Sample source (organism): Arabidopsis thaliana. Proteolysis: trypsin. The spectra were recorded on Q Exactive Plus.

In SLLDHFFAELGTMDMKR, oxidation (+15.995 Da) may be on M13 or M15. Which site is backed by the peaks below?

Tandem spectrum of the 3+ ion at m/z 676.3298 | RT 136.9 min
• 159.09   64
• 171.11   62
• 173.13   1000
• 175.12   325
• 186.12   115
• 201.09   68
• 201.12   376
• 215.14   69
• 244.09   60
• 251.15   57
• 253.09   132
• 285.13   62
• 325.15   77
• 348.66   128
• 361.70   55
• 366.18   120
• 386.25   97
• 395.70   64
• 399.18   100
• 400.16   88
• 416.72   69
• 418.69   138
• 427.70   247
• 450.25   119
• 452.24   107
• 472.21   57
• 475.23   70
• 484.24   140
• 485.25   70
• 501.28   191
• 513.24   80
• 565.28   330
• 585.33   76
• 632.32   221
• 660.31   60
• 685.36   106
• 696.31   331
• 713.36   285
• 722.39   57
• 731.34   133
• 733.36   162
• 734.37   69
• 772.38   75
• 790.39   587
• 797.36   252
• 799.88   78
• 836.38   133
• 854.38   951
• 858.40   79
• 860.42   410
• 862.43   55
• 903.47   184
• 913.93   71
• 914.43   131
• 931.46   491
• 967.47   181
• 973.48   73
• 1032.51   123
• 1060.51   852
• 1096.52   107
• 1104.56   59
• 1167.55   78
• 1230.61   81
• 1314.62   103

The assignment to M15 agrees with y3 at 450.25 and y4 at 565.28, while the assignment to M13 does not. M15 bears the modification, and the peptide is SLLDHFFAELGTMDM(+15.99)KR.

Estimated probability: 99%
Ion assignments:
171.11  LG internal
173.13  a2
175.12  y1
201.09  AE internal
201.12  b2
253.09  DH internal
285.13  HF internal
348.66  y5²⁺
366.18  LDH internal
386.25  y3-CH4SO
395.70  y7-CH4SO²⁺
399.18  y6²⁺
400.16  DHF internal
418.69  y7-H2O²⁺
427.70  y7²⁺
450.25  y3
452.24  y8-CH4SO²⁺
475.23  y8-H2O²⁺
484.24  y8²⁺
501.28  y4-CH4SO
513.24  LDHF internal
565.28  y4
632.32  y5-CH4SO
685.36  a6
696.31  y5
713.36  b6
731.34  y12²⁺
733.36  y6-CH4SO
790.39  y7-CH4SO
797.36  y6
799.88  y13²⁺
836.38  y7-H2O
854.38  y7
903.47  a8
913.93  y15²⁺
914.43  y15²⁺ 13C
931.46  b8
967.47  y8
1032.51  a9
1060.51  b9
1096.52  y9
1167.55  y10
1230.61  b11
1314.62  y11